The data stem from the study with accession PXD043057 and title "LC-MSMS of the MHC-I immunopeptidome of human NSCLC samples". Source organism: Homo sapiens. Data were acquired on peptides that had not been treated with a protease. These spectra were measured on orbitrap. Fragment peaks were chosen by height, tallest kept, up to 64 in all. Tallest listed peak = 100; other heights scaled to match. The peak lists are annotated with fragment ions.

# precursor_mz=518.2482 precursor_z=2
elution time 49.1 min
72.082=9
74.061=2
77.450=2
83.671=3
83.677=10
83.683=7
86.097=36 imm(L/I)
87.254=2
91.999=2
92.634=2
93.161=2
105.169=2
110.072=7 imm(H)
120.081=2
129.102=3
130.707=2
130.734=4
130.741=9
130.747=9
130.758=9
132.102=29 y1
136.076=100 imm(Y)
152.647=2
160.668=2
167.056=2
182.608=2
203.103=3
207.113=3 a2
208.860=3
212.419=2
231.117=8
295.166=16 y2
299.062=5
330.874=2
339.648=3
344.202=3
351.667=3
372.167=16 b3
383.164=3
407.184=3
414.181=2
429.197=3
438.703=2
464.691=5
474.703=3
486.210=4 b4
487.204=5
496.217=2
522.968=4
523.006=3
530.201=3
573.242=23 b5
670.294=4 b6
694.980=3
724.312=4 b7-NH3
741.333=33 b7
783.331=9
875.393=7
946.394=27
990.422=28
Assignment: AYHNSPAYL
Probability: 99%
Mods: none
Intensity explained: 55%
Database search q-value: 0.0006
From protein: SWI/SNF-related matrix-associated actin-dependent regulator of chromatin subfamily E member 1 (SMARCE1, Q969G3)
Neutral mass: 1034.482 Da